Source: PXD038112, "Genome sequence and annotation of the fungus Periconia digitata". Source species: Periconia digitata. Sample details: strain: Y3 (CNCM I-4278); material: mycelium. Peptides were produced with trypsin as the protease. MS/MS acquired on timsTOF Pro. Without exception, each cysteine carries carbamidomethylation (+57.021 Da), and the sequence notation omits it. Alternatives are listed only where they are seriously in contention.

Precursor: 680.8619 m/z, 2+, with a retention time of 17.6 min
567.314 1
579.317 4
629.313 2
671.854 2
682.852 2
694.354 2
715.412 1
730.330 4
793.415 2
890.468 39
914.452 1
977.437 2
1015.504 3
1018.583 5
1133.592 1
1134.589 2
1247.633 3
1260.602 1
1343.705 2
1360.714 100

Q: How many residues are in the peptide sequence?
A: The peptide is 11 residues long.

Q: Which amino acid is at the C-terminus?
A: Arginine [R].

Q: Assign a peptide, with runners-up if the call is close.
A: INDKPVDQYLR
Confidence: secure, 99%

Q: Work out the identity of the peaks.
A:
ion	m/z
y4	579.317
parent-H2O²⁺	671.854
y5	694.354
y6	793.415
y7	890.468
y9	1133.592
y10	1247.633
parent	1360.714

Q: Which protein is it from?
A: V-type proton ATPase subunit C (PDIGIT_LOCUS7317, A0A9W4UE56), residues 98 to 108.

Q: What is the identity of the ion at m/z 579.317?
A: Ion y4 is the peak at m/z 579.317: the last 4 residues (QYLR), charge 1+.

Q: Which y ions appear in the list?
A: y4, y5, y6, y7, y9 and y10.

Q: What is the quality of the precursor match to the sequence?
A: The calculated m/z comes out at 680.8646, for an error of -4.0 ppm.